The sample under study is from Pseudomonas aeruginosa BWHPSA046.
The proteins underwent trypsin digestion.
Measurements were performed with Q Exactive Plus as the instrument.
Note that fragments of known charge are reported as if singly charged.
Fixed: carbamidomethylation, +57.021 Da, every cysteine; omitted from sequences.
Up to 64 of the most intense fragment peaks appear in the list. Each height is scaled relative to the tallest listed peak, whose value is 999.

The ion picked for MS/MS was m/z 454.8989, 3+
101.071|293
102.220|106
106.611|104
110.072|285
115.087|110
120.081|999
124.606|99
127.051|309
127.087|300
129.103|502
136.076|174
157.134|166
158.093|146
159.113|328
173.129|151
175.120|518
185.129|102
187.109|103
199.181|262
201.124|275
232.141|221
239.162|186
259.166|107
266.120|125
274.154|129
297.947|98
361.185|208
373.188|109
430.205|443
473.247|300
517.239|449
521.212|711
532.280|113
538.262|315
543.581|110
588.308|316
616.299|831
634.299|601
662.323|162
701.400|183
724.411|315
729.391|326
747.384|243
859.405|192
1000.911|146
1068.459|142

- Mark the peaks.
  - 158.093: b3++
- 175.120: y1
- 232.141: y2
- 361.185: y3
- 430.205: b4
- 517.239: b5
- 521.212: y4
- 588.308: a6
- 616.299: b6
- 634.299: y5
- 701.400: a7
- 729.391: b7
- 747.384: y6

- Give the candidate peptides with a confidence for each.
  RASDSVLLCEGR
Estimated confidence: secure

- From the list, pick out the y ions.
  y1, y2, y3, y4, y5 and y6.

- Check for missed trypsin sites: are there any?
  1; cleavage was missed after R1.

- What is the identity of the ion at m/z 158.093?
  That peak, m/z 158.093, is b3++: the first 3 residues (RAS), charge 2+.